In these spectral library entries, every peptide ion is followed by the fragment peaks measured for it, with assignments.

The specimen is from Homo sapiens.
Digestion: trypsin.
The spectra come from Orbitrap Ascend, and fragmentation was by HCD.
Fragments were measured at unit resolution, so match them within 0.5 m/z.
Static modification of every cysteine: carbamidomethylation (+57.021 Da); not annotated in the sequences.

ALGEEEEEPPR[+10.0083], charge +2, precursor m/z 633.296
129.12=168; 143.05=97; 157.10=444 "a2"
159.10=76; 167.14=139 "b2-H2O or y1-H2O"; 175.18=110
185.08=440 "y1 or b2"; 187.03=113; 233.05=85
242.11=87 "b3"; 244.14=122; 259.17=81
268.11=107; 275.12=140; 282.16=108 "y2"
316.17=93; 330.12=142; 348.10=151
359.11=94; 361.22=121 "y3-H2O"; 378.21=77
379.16=605 "y3"; 405.21=126; 415.18=131
487.20=127; 505.45=107; 508.29=221 "y4"
588.39=78; 590.40=139; 597.28=140
603.07=94; 610.88=112; 615.42=644
616.31=245; 624.41=133 "prec-H2O++"; 637.34=234 "y5"
766.37=263 "y6"; 877.36=112 "y7-H2O"; 895.42=442 "y7"
1081.49=999 "y9"
Confidence: 99%

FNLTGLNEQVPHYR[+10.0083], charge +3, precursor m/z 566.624
143.09=205; 175.01=60; 177.07=149
185.10=59 "y1"; 198.10=50; 217.04=148
226.11=69; 228.04=58; 245.06=136 "b2-NH3"
262.11=288 "b2"; 290.15=102; 291.48=57
348.18=67 "y2"; 372.07=52; 409.26=57
467.21=55 "y3-H2O"; 485.29=56 "y3"; 522.24=121
526.78=106 "y8++"; 564.27=65 "y4-H2O"; 581.32=67
582.33=999 "y4"; 583.24=96; 589.51=181
611.72=94 "y10++"; 621.37=85; 662.37=87 "y11++"
681.46=189 "y5"; 690.56=75; 718.79=61 "y12++"
734.42=67; 747.08=56; 809.48=148 "y6"
848.51=105; 853.47=92; 854.55=51
938.45=73 "y7"; 962.56=122; 1052.54=168 "y8"
1222.63=54 "y10"
Confidence: 99%